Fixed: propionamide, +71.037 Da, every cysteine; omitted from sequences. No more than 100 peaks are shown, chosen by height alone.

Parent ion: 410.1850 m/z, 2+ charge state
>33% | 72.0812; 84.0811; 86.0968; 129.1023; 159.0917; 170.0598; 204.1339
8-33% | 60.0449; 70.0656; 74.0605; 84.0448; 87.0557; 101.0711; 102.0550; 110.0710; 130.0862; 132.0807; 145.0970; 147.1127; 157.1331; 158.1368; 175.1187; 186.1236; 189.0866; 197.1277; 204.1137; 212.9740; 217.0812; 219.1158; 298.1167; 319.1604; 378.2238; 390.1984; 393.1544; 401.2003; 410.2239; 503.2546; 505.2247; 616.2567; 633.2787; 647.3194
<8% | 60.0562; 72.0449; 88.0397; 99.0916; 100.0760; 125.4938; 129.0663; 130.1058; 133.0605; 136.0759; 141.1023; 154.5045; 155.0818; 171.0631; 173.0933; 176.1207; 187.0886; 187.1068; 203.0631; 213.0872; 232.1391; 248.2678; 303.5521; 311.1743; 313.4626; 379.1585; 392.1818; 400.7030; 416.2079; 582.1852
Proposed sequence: WQDADGK
P(correct): 99%
Could also be: nothing close
Modifications: none
Calculated mass: 818.3559 Da
Precursor error: -0.5 ppm
Intensity explained: 37%
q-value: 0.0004
Protein's organism: Bos taurus
Residues the ladder does not order: none
Fragment assignments: 204.1339 -> y(2), 129.1023 -> y(1)-H2O, 159.0917 -> immonium W, 84.0811 -> immonium K-NH3, 147.1127 -> y(1), 616.2567 -> y(6)-NH3, 84.0448 -> immonium Q-NH3, 130.0862 -> y(1)-NH3, 505.2247 -> y(5), 101.0711 -> immonium Q, 298.1167 -> b(2)-NH3, 186.1236 -> y(2)-H2O, 319.1604 -> y(3), 390.1984 -> y(4), 633.2787 -> y(6), 130.1058 -> y(1)-H2O 13C, 88.0397 -> immonium D, 187.0886 -> y(4)-NH3 2+, 187.1068 -> y(2)-NH3

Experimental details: Species sampled: Bos taurus. Recorded for this sample: strain: German Holstein; material: kidney cortex and medulla; medium: total mixed ration, 15% crude protein. The digestion used trypsin. MS/MS acquired on Q Exactive HF.